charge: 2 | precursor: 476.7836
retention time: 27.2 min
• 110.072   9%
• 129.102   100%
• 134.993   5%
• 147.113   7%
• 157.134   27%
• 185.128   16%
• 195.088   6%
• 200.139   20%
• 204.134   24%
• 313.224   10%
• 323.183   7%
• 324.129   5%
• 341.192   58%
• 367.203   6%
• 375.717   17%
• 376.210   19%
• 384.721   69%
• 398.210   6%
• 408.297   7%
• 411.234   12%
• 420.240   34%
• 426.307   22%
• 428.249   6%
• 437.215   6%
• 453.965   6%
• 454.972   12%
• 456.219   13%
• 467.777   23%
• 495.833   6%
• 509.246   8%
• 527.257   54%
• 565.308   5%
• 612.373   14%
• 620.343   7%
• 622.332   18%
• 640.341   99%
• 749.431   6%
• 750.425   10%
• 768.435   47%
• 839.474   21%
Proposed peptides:
1. LAKLADHGK | 99%
Mods: none; Formula: C42H73N13O12; Calculated mass: 951.5502 Da; Precursor mass error: +2.6 ppm; Explained intensity: 94%; Protein's organism: Homo sapiens; Stretches of unproven order: none
Assigned peaks: y1 = 147.113, y2 = 204.134, y3 = 341.192, y4 = 456.219, y5 = 527.257, y6 = 640.341, y7 = 768.435, y7^2 = 384.721, y8 = 839.474, y8^2 = 420.240, b2 = 185.128, b3 = 313.224, b4 = 426.307, b6 = 612.373, b7 = 749.431, y1-H2O = 129.102, y3-H2O = 323.183, y5-H2O = 509.246, y6-H2O = 622.332, y7-H2O = 750.425, y7-H2O^2 = 375.717, y7-NH3^2 = 376.210, y8-H2O^2 = 411.234, b4-H2O = 408.297, a2 = 157.134, p-H2O^2 = 467.777, HG internal = 195.088, AK internal = 200.139, ADH internal = 324.129, KLAD internal = 428.249, LADH internal = 437.215, immonium H = 110.072

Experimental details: This sample is of Homo sapiens origin. The data were collected using HCD fragmentation.